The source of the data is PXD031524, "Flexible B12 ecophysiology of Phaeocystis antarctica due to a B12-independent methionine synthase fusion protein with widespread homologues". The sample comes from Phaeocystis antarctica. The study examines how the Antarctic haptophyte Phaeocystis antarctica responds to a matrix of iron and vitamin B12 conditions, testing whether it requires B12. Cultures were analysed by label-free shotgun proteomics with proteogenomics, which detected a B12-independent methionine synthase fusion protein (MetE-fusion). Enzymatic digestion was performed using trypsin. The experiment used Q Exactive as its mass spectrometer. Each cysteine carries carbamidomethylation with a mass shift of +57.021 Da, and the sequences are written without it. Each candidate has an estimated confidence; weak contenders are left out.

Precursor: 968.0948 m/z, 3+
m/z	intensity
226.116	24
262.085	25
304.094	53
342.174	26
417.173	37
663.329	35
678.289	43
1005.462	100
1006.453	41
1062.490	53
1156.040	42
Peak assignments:
y7	663.329
y12	1062.490
y22++	1006.453
b2	304.094
b3	417.173
b5	678.289
b9	1005.462
internal-AGP	226.116
internal-NM[Oxidation]	262.085
internal-NLN	342.174
Potential peptides:
* [Acetyl]-M[Oxidation]NLNFNVGGLNM[Oxidation]FGDAAGPGGMTSAADAK (good)
PTMs: acetylation on the N-terminus, oxidation on M1 and oxidation on M12
Calculated monoisotopic mass: 2901.2732 Da
Backbone bonds with an ion: 7 of 28
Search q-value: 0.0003
Source protein: C2 domain-containing protein (PANT1444_LOCUS6956, A0A7S0HGU0)
Protein's organism: Phaeocystis antarctica
Observed mass: 2901.263 Da